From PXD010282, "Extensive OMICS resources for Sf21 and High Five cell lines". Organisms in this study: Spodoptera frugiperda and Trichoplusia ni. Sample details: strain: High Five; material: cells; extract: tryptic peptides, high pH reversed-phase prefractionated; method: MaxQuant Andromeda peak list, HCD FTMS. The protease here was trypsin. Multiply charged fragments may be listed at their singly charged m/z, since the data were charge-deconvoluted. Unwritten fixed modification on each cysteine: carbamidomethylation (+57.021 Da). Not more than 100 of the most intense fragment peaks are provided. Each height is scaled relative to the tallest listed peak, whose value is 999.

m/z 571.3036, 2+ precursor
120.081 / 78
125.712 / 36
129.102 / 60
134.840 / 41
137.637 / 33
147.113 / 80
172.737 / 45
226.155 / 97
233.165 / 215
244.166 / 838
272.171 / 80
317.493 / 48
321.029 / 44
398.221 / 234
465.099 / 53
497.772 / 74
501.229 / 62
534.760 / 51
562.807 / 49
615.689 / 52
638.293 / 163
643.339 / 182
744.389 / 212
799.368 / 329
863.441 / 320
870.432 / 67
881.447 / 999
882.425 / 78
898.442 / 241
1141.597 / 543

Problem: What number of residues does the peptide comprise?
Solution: Peptide length = 10 residues.

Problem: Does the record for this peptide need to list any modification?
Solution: Negative.

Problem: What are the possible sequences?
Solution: FLHTGNEVPK (0.99)

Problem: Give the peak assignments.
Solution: immonium F at 120.081, y1-H2O at 129.102, y1 at 147.113, y2-H2O at 226.155, a2 at 233.165, y2 at 244.166, b3 at 398.221, y9^2 at 497.772, y6 at 643.339, y7 at 744.389, b7 at 799.368, y8-H2O at 863.441, y8 at 881.447, b8 at 898.442, p at 1141.597

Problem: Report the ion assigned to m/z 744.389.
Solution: That peak, m/z 744.389, is y7: the last 7 residues (TGNEVPK), charge 1+.

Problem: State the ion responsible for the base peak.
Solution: The ion at m/z 881.447 is y8, corresponding to the last 8 residues (HTGNEVPK), charge 1+.

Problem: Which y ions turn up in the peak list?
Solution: y1, y2, y6, y7, y8 and y9.

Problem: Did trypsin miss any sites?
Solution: No missed cleavages.